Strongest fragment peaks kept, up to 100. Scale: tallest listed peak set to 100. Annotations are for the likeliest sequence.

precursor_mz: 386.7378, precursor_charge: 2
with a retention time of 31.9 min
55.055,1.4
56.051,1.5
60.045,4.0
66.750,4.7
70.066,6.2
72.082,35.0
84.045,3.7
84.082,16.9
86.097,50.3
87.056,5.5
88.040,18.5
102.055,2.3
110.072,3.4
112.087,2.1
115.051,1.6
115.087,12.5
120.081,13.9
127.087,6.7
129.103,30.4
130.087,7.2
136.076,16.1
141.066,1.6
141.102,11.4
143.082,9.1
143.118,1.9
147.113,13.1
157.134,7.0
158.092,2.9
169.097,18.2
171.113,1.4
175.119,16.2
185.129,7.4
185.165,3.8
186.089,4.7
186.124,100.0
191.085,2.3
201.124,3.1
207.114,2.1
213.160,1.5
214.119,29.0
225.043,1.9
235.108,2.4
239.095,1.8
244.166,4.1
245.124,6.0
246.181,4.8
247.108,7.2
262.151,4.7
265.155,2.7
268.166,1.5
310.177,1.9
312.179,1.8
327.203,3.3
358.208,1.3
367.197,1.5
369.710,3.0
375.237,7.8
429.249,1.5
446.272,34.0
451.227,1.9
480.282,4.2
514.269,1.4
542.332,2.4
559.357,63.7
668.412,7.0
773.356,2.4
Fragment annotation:
175.119  y(1) +R
262.151  y(2) +S
375.237  y(3) +L
446.272  y(4) +A
559.357  y(5) +I
214.119  b(2) +NV
327.203  b(3) +I
158.092  y(1)-NH3
245.124  y(2)-NH3
358.208  y(3)-NH3
429.249  y(4)-NH3
542.332  y(5)-NH3
310.177  b(3)-NH3
87.056  a(1)
186.124  a(2)
157.134  int IA-CO
185.129  int IA
185.165  int VI-CO
201.124  int LS
213.160  int VI
60.045  Imm-S
72.082  Imm-V
86.097  Imm-L/I
112.087  Imm-R-NH3
Putative IDs:
  NVIALSR | 99%
Matched intensity: 60% | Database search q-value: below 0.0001 | Protein: Endonuclease III (nth, A1B613) | Location: 100-106 | Residues the ladder does not order: N1-V2

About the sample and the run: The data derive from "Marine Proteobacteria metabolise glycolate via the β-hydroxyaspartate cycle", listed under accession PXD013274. The sample under study is from Paracoccus denitrificans PD1222. Sample details: strain: PD1222; material: cells; time: mid-exponential phase; extract: SDS lysate, tryptic peptides (SP3). Proteolytic enzyme: trypsin. Data acquired on Q Exactive.